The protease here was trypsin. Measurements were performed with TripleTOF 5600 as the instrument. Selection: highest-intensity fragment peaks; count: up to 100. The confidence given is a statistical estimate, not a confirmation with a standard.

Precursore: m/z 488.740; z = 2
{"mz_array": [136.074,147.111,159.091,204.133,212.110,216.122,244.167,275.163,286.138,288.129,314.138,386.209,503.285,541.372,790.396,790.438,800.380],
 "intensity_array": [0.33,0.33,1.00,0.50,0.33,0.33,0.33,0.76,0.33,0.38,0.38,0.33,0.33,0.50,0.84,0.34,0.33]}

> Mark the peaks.
* 159.091 = imm. W
* 790.396 = y8
* 204.133 = y2
* 288.129 = b2
* 147.111 = y1
* 286.138 = ADV internal
* 386.209 = y4-H2O
* 503.285 = y5

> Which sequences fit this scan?
  WTADVEAGK	very high, 99%

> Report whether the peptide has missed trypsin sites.
No missed sites.

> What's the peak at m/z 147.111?
Peak m/z 147.111 -> y1: the last residue (K), charge 1+.

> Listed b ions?
b2.